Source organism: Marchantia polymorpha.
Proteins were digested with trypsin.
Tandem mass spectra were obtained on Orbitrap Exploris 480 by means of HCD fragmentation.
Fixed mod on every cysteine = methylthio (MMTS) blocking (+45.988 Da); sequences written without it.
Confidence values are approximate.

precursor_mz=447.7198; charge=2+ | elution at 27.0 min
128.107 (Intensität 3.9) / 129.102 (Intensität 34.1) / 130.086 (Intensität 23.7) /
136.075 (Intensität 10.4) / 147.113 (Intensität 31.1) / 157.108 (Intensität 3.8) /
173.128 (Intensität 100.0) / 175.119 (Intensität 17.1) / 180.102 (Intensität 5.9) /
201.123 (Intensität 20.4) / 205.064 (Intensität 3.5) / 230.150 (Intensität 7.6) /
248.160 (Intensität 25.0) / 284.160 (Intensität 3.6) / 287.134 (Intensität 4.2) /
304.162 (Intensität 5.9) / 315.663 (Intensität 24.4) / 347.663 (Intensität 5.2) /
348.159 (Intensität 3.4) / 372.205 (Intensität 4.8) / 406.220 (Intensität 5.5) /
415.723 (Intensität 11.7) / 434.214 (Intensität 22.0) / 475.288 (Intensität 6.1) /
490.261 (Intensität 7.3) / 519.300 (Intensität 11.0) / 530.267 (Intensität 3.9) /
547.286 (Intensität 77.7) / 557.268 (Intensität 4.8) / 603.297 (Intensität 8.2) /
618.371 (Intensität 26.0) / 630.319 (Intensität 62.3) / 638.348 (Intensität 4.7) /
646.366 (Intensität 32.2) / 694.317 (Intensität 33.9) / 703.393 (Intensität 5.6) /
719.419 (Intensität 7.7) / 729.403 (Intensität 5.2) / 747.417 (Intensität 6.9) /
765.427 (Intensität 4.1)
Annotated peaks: 175.119 y1+ +R, 304.162 y2+ +E, 490.261 y4+ +SV, 547.286 y5+ +G, 694.317 y6+ +M(ox), 347.663 y6++, 201.123 b2+ +SL, 348.159 b3+ +M(ox), 157.108 y1-H2O+, 287.134 y2-NH3+, 630.319 y6-CH4SO+, 315.663 y6-CH4SO++, 284.160 b3-CH4SO+, 173.128 a2+, 415.723 prec-CH4SO++, 205.064 int. M(ox)G
Possible identities: {"SLM(ox)GSVER": 0.99}
Precursor mass error: -2.9 ppm | Explained intensity: 56% | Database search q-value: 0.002 | From protein: Uncharacterized protein (AXG93_1881s1240, A0A176W5B2) | Protein positions: 1830-1837 | Observed mass: 893.425 Da